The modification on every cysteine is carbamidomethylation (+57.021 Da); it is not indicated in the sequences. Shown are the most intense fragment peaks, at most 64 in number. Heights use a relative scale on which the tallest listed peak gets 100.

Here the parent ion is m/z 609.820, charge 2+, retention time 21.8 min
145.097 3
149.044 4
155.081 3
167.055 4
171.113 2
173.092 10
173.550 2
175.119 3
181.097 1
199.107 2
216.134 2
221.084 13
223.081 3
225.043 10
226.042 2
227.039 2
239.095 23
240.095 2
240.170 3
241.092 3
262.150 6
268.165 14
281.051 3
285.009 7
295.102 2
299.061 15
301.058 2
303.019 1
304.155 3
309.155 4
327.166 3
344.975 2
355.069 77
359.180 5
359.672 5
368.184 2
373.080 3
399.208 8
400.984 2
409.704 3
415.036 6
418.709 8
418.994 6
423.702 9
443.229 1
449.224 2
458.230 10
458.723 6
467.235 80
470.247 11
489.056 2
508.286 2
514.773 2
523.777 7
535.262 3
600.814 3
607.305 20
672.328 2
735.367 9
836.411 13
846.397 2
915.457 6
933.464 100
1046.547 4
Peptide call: ATIPTQHAHSR
Match confidence: near certain, 99%
Modifications: none; Calculated monoisotopic mass: 1217.6265 Da; Matched intensity: 62%; Bond coverage: 9 of 10; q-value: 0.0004
Marked peaks: 145.097 = a2; 155.081 = b2-H2O; 171.113 = internal PT-CO; 173.092 = b2; 175.119 = y1; 181.097 = internal PT-H2O; 199.107 = internal PT; 262.150 = y2; 268.165 = b3-H2O; 304.155 = y5^2; 309.155 = internal PTQ-H2O; 327.166 = internal PTQ; 359.180 = y6-H2O^2; 359.672 = y6-NH3^2; 368.184 = y6^2; 399.208 = y3; 409.704 = y7-H2O^2; 418.709 = y7^2; 458.230 = y8-H2O^2; 458.723 = y8-NH3^2; 467.235 = y8^2; 470.247 = y4; 514.773 = y9-H2O^2; 523.777 = y9^2; 535.262 = internal PTQHA; 600.814 = prec-H2O^2; 607.305 = y5; 735.367 = y6; 836.411 = y7; 915.457 = y8-H2O; 933.464 = y8; 1046.547 = y9

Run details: Protease for the digest: trypsin. Instrument | Orbitrap Fusion.